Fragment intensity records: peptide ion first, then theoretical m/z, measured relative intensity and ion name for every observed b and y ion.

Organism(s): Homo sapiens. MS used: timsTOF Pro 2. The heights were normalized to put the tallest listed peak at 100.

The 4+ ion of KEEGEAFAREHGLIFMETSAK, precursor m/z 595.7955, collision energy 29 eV
305.182 [26.5] y3
406.230 [34.8] y4
407.194 [28.8] y7^2
463.736 [22.5] y8^2
535.272 [86.9] y5
574.273 [2.6] b10^2
642.802 [15.4] b11^2
644.289 [26.2] b6
666.313 [37.9] y6
671.313 [45.6] b12^2
727.855 [45.9] b13^2
784.397 [60.1] b14^2
813.381 [100.0] y7
857.931 [27.6] b15^2
862.394 [8.0] b8
868.943 [25.6] y15^2
904.462 [30.5] y16^2
923.451 [2.6] b16^2
926.465 [24.5] y8
997.494 [23.1] y18^2
1018.495 [13.7] b9
1039.549 [5.7] y9
1341.618 [17.4] b12

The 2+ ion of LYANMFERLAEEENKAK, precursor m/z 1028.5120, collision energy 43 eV
346.245 [75.2] y3
589.330 [100.0] y5
718.373 [30.8] y6
1031.537 [60.9] y9
1187.638 [55.6] y10
1596.736 [6.8] b13

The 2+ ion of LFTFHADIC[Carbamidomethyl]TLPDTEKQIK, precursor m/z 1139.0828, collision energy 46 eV
717.372 [100.0] b6
746.441 [86.8] y6
832.399 [53.9] b7
945.483 [71.4] b8
958.520 [28.6] y8
1531.725 [52.7] b13
1631.831 [68.1] y14
1632.773 [40.6] b14